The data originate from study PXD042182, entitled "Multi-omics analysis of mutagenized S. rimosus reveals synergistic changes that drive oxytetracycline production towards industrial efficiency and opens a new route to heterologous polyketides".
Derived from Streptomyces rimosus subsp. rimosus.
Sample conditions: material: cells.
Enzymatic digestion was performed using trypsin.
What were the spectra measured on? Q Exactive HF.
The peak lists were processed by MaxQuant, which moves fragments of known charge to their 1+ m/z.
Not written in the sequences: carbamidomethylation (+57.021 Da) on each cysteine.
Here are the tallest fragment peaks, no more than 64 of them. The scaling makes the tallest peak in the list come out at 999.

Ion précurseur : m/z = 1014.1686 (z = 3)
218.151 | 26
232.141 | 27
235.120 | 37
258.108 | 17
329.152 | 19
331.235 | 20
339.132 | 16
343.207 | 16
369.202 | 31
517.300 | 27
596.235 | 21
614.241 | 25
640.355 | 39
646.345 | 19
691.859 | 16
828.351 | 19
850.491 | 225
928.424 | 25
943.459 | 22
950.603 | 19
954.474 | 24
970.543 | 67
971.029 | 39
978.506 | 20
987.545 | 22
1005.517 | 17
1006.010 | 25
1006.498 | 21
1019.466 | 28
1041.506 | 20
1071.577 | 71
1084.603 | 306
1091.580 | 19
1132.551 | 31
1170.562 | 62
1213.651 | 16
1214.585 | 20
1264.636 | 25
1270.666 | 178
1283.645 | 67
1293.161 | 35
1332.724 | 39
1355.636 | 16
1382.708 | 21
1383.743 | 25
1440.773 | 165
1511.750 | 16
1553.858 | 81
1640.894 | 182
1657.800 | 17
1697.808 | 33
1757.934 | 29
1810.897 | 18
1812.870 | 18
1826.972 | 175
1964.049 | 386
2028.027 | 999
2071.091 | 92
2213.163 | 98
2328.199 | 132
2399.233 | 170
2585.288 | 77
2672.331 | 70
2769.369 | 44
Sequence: VDGPSGEADAAMLWSLGLGEPHPISALHGR
Chance of being right: 0.99
Mods: none | Formula: C133H206N38O42S | Calculated monoisotopic mass: 3039.4873 Da | Precursor mass error: -1.1 ppm | Explained intensity: 52% | Bonds covered: 22 of 29 | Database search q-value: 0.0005 | From protein: GTPase Der (der, A0ABY3ZAF7) | Position in protein: 166-195
Annotated peaks: 232.141 y2, 235.120 int PH, 258.108 int GEA, 369.202 y3, 640.355 y6, 828.351 b9, 850.491 y8, 970.543 y18++, 987.545 y9, 1071.577 y20++, 1084.603 y10, 1213.651 y11, 1264.636 y24++, 1270.666 y12, 1293.161 y25++, 1383.743 y13, 1440.773 y14, 1553.858 y15, 1640.894 y16, 1826.972 y17, 2071.091 y19, 2213.163 y21, 2328.199 y22, 2399.233 y23, 2585.288 y25, 2672.331 b27, 2769.369 y27